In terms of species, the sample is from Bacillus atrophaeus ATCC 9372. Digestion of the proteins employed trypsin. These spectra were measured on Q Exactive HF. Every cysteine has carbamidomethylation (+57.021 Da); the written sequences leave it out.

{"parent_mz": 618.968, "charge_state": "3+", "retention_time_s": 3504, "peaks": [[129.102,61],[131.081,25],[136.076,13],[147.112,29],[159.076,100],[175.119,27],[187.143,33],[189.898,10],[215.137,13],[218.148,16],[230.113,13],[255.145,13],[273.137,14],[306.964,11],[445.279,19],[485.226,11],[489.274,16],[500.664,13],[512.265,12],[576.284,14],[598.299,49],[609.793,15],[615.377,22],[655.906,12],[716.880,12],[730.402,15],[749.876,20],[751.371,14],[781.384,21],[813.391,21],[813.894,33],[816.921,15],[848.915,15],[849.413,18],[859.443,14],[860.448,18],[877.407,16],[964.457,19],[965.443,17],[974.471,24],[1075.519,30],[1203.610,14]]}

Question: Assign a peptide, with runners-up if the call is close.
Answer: TGAGAFM[Oxidation]KTDEDAVNLAK
Confidence in the match: 0.99

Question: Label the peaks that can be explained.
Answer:
147.112,y1
218.148,y2
445.279,y4
615.377,y6
730.402,y7
859.443,y8
974.471,y9
1075.519,y10
1203.610,y11
813.391,y15++
848.915,y16++
877.407,y17++
159.076,b2
230.113,b3
129.102,y1-H2O
131.081,a2
813.894,y15++ M+1
849.413,y16++ M+1

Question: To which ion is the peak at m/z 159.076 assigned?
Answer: The ion at m/z 159.076 is b2, corresponding to the first 2 residues (TG), charge 1+.

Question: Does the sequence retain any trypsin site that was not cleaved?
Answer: The chain stayed uncut after K8, which makes 1.